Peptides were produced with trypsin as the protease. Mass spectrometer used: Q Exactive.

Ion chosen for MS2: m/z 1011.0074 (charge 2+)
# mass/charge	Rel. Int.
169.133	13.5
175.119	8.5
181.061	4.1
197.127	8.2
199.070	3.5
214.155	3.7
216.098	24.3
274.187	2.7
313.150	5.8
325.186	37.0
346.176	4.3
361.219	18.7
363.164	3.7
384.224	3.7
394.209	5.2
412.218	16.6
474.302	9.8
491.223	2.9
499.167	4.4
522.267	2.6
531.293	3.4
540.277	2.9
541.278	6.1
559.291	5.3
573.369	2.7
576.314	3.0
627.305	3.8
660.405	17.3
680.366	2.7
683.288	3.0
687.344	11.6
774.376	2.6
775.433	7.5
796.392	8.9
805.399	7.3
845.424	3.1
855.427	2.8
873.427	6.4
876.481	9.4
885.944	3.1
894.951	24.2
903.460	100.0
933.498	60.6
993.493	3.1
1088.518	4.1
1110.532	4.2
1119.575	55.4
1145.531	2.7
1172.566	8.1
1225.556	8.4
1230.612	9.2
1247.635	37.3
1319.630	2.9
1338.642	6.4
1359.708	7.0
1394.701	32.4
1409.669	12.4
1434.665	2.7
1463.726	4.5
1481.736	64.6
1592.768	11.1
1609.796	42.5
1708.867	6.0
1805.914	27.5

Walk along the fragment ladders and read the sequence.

The 2+ precursor at m/z 1011.0074 corresponds to a neutral mass of 2020.000 Da.

Reading the y ions from the C-terminus, with water plus a proton (19.018) as the start:
y1 175.119: +156.101 = R
y2 274.187: +99.068 = V
y3 361.219: +87.032 = S
y4 474.302: +113.083 = L/I
y5 573.369: +99.067 = V
y6 660.405: +87.036 = S
y7 775.433: +115.028 = D
y8 876.481: +101.048 = T
y9 933.498: +57.017 = G
y10 1119.575: +186.077 = W
y11 1247.635: +128.060 = Q
y12 1394.701: +147.066 = F
y13 1481.736: +87.035 = S
y14 1609.796: +128.060 = Q
y15 1708.867: +99.071 = V
y16 1805.914: +97.047 = P
Gap between the last y ion and the whole peptide (MH+): 215.09 = a gap that may be N + T, or Q + S (this step gives no order)

Start at 1.007 (a proton) and follow the b series from the N-terminus:
b2 216.098: +215.091 = a gap that may be N + T, or Q + S (this step gives no order)
b3 313.150: +97.052 = P
b4 412.218: +99.068 = V
b5 540.277: +128.059 = Q
b6 627.305: +87.028 = S
b7 774.376: +147.071 = F
b9 1088.518: +314.142 = a gap that may be Q + W (this step gives no order)
b10 1145.531: +57.013 = G

Result: <gap 215.091>PVQSFQWGTDSVLSVR, incomplete where a mass is shown. L stands for leucine or isoleucine, which have the same mass.

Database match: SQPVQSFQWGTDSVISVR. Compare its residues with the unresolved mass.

- SQ: calculated 215.091, observed 215.091
Calculated mass 2020.001 Da; observed 2020.000 Da.

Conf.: 99%
Identified fragments: 169.13 int. PV-CO | 175.12 y1 | 197.13 int. PV | 199.07 b2-NH3 | 216.10 b2 | 274.19 y2 | 313.15 b3 | 325.19 int. QPV | 361.22 y3 | 363.16 int. QSF | 384.22 a4 | 394.21 b4-H2O | 412.22 b4 | 474.30 y4 | 491.22 int. QSFQ | 522.27 b5-H2O | 540.28 b5 | 573.37 y5 | 627.31 b6 | 660.41 y6 | 687.34 int. PVQSFQ | 774.38 b7 | 775.43 y7 | 796.39 y14-H2O++ | 805.40 y14++ | 876.48 y8 | 894.95 y16-NH3++ | 903.46 y16++ | 933.50 y9 | 1088.52 b9 | 1119.58 y10 | 1145.53 b10 | 1230.61 y11-NH3 | 1247.64 y11 | 1394.70 y12 | 1463.73 y13-H2O | 1481.74 y13 | 1592.77 y14-NH3 | 1609.80 y14 | 1708.87 y15 | 1805.91 y16